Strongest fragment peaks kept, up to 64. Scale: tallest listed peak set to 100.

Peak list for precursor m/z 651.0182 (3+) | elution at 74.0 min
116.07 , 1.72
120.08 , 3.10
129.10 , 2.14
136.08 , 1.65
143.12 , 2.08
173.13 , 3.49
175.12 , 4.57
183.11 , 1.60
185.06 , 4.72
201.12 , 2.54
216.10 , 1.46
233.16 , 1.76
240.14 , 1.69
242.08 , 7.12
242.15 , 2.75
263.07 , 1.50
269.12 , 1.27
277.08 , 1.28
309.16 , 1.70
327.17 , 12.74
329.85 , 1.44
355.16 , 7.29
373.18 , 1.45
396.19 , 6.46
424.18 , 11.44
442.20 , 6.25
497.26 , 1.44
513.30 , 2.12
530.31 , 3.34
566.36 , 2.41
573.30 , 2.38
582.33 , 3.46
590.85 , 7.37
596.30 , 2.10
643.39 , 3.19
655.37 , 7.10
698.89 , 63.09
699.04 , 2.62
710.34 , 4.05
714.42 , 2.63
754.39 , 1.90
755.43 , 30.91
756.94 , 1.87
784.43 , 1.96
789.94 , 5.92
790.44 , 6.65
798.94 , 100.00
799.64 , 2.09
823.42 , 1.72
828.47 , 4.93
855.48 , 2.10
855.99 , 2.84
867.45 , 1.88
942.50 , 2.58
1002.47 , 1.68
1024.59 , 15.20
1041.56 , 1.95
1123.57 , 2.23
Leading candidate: SN[Ammonia-loss]GISISERPVNALQNLR, 75%; else something else, 25%
Assignments:
* 173.13 = int(IS-CO)
* 175.12 = y1
* 183.11 = int(IS-H2O)
* 185.06 = b2
* 201.12 = int(IS)
* 242.08 = b3
* 242.15 = int(LQ)
* 327.17 = a4
* 355.16 = b4
* 373.18 = int(SER)
* 424.18 = b5-H2O
* 442.20 = b5
* 530.31 = y4
* 582.33 = y10-NH3++
* 590.85 = y10++
* 643.39 = y5
* 655.37 = y11++
* 698.89 = y12++
* 714.42 = y6
* 755.43 = y13++
* 789.94 = y14-H2O++
* 790.44 = y14-NH3++
* 798.94 = y14++
* 823.42 = b16-H2O++
* 828.47 = y7
* 855.48 = y15++
* 855.99 = y15++ isotope
* 1024.59 = y9
* 1123.57 = b11

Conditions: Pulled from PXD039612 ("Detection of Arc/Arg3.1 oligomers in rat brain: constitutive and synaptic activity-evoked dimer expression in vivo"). organism=Rattus norvegicus. The protease here was trypsin. Spectra were acquired by HCD fragmentation; the instrument was Orbitrap Exploris 480.